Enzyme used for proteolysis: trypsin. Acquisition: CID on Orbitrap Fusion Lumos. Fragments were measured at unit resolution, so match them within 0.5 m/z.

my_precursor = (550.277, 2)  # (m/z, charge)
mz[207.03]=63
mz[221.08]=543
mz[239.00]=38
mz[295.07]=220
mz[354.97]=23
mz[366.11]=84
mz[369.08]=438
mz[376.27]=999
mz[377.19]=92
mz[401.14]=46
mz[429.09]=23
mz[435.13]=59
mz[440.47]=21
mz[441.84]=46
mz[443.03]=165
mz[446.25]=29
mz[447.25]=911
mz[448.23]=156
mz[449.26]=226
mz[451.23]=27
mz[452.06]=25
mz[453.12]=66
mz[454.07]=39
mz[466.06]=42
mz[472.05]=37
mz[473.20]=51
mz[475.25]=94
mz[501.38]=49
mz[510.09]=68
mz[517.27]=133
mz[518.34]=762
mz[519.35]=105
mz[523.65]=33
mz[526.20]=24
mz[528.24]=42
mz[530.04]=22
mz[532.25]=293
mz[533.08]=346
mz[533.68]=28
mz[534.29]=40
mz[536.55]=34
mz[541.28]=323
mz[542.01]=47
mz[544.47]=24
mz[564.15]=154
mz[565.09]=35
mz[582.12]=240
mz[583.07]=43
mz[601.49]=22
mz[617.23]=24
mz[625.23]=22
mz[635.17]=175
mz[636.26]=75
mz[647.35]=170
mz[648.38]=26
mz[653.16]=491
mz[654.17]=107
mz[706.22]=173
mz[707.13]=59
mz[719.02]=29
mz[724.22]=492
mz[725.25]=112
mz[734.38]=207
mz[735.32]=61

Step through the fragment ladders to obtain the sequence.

The precursor is at m/z 550.277, its charge is 2+, and its neutral mass is 1098.539 Da.

y fragments, read from the C-terminus, starting with one water and one proton (19.018):
y1 376.27: +357.25 = K(+229.16)
y2 447.25: +70.98 = A
y3 518.34: +71.09 = A
y4 647.35: +129.01 = E
y5 734.38: +87.03 = S
Delta (MH+ - last y): 365.17 = an unread stretch

In the b series, reading runs from the N-terminus and begins at a proton (1.007):
b? 366.11: +365.10 = an unread stretch
b? 453.12: +87.01 = S
b? 582.12: +129.00 = E
b? 653.16: +71.04 = A
b? 724.22: +71.06 = A
Taking water and the last b ion from MH+ leaves 357.32 = K(+229.16)

From these steps alone: [365.10]SEAAK(+229.16).

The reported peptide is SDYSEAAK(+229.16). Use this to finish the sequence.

365.10 Da is SDY, whose residues add up to 365.122.
Whole peptide: calculated 1098.540 Da, measured 1098.539.

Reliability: 0.99
Fragment annotation: 366.11 b3, 376.27 y1, 377.19 y1 iso1, 435.13 b4-18, 447.25 y2, 448.23 y2 iso1, 449.26 y6(2+), 453.12 b4, 501.38 y3-17, 518.34 y3, 519.35 y3 iso1, 541.28 prec-18(2+), 564.15 b5-18, 565.09 b5-18 iso1, 582.12 b5, 583.07 b5 iso1, 625.23 a6, 635.17 b6-18, 636.26 b6-18 iso1, 647.35 y4, 648.38 y4 iso1, 653.16 b6, 654.17 b6 iso1, 706.22 b7-18, 707.13 b7-18 iso1, 724.22 b7, 725.25 b7 iso1, 734.38 y5, 735.32 y5 iso1